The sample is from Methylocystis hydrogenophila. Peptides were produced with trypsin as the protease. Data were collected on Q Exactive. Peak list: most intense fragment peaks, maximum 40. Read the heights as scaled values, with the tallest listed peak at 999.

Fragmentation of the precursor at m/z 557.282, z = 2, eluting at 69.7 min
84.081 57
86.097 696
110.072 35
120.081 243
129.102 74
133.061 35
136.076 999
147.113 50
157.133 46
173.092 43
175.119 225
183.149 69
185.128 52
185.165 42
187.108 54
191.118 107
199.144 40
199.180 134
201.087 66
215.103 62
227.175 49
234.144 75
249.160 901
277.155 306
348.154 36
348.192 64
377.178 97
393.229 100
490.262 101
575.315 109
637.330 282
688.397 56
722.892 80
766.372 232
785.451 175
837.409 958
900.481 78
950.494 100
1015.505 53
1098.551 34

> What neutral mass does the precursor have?
Multiplying (m/z − 1.00728) by 2 gives a neutral mass of 1112.549 Da.

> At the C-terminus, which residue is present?
R = arginine.

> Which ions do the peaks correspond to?
136.08 imm. Y | 837.41 y7 | 249.16 a2 | 86.10 imm. L/I | 277.16 b2 | 637.33 y5 | 120.08 imm. F | 766.37 y6 | 175.12 y1 | 490.26 y4 | 950.49 y8 | 377.18 y3 | 201.09 int AE | 348.19 b3 | 185.13 int LA | 157.13 int LA-CO | 173.09 int AE-CO | 348.15 int AEF

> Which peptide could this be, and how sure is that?
YLAEFLSDR, probability 99%

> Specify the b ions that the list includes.
b2 and b3.

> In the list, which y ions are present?
y1, y3, y4, y5, y6, y7 and y8.

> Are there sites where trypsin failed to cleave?
None.